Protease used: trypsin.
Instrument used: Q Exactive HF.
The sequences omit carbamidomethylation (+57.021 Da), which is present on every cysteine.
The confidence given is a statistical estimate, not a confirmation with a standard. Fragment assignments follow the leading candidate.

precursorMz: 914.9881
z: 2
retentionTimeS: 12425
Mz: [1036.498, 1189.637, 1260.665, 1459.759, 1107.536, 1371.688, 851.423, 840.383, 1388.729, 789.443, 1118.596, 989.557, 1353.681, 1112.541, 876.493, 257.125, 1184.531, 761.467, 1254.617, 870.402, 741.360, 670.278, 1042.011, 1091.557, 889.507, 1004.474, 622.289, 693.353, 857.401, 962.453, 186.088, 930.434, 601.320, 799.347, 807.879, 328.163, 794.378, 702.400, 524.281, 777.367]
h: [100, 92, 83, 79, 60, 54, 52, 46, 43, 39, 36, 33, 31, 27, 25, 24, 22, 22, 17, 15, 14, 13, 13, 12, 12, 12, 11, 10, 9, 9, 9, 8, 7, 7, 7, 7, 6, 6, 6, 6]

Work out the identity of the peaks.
{"y6": 702.400, "y7 +S": 789.443, "y9 +TV": 989.557, "y10 +E": 1118.596, "y11 +A": 1189.637, "y12 +A": 1260.665, "y13 +Q": 1388.729, "y14 +A": 1459.759, "b2 +AN": 186.088, "b3 +A": 257.125, "y13-NH3": 1371.688}

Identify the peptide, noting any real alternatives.
ANAIAQAAETVSAEELLK
Probability correct: 0.99

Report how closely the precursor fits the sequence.
m/z (calc) = 914.9862; error = +2.1 ppm.

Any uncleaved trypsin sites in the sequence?
Zero missed sites.